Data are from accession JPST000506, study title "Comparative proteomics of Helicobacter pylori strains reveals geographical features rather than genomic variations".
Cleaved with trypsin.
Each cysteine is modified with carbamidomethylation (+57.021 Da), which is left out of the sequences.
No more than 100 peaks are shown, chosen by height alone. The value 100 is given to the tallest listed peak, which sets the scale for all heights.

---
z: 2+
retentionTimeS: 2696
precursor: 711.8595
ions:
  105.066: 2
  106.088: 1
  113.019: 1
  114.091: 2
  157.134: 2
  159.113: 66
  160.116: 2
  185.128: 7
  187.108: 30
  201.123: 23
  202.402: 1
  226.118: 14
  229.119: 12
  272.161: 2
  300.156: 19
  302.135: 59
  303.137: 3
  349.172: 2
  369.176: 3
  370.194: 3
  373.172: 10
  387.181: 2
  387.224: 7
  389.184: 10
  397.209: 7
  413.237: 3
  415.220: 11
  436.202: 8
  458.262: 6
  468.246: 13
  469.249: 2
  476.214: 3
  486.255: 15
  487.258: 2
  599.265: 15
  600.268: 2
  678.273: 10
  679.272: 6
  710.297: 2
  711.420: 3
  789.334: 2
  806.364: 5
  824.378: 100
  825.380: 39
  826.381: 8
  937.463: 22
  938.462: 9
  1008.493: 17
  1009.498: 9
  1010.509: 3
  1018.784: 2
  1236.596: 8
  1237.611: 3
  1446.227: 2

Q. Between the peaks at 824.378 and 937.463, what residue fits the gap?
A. The distance between the peaks is 113.085, which fits the residue mass of leucine or isoleucine (L/I), 113.084.

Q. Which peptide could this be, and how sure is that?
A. {"SVDIAIPQYSSDK": "99%"}

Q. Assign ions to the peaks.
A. y3 349.172, y4 436.202, y5 599.265, y7 824.378, y8 937.463, y9 1008.493, b2 187.108, b3 302.135, b4 415.220, b5 486.255, y7-H2O 806.364, b4-H2O 397.209, b5-H2O 468.246, a2 159.113, a4 387.224, a5 458.262, internal-IA-CO 157.134, internal-IA 185.128, internal-DI-CO 201.123, internal-PQ 226.118, internal-DI 229.119, internal-DIA 300.156, internal-PQY 389.184, internal-DIAI 413.237, internal-PQYS 476.214, internal-PQYSSD 678.273, a2 M+1 160.116, b3 M+1 303.137, b5-H2O M+1 469.249, b5 M+1 487.258, y5 M+1 600.268, internal-PQYSSD M+1 679.272, y7 M+1 825.380, y7 M+2 826.381, y8 M+1 938.462, y9 M+1 1009.498, y9 M+2 1010.509